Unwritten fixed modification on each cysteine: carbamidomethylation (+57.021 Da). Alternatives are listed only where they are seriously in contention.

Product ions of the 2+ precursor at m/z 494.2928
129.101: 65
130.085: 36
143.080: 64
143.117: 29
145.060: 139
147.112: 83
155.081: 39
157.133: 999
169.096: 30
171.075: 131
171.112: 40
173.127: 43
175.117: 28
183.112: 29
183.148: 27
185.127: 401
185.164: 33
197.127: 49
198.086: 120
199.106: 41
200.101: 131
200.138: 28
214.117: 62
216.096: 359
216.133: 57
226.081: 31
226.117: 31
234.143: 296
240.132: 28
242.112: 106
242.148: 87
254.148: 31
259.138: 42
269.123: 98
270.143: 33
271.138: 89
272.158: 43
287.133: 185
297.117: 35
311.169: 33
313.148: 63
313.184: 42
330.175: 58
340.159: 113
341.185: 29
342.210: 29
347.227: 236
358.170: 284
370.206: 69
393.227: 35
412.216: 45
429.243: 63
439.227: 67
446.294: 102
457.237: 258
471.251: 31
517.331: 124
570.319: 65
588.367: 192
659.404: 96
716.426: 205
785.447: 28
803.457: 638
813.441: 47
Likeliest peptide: ALSGAAAVISK
How sure: 99%
Other contenders: none
Error: -5.1 ppm
Explained intensity: 71%
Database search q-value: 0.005
Observed mass: 986.571 Da
Residues whose order the peaks leave open: A1-L2
Fragment ions: 147.112: y1 | 234.143: y2 | 347.227: y3 | 446.294: y4 | 517.331: y5 | 588.367: y6 | 659.404: y7 | 716.426: y8 | 803.457: y9 | 185.127: b2 | 272.158: b3 | 471.251: b6 | 129.101: y1-H2O | 130.085: y1-NH3 | 216.133: y2-H2O | 785.447: y9-H2O | 393.227: y9-H2O++ | 254.148: b3-H2O | 311.169: b4-H2O | 157.133: a2 | 143.080: internal-AA | 143.117: internal-AV-CO | 145.060: internal-SG | 171.112: internal-AV | 198.086: internal-SGA-H2O | 200.101: internal-GAA | 214.117: internal-AAA | 216.096: internal-SGA | 242.148: internal-AAV | 271.138: internal-GAAA | 287.133: internal-SGAA | 313.184: internal-AAAV

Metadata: The analysed material came from Mytilus galloprovincialis. Conditions of this sample: material: digestive gland. Digestion: trypsin. Spectra from LTQ Orbitrap Velos.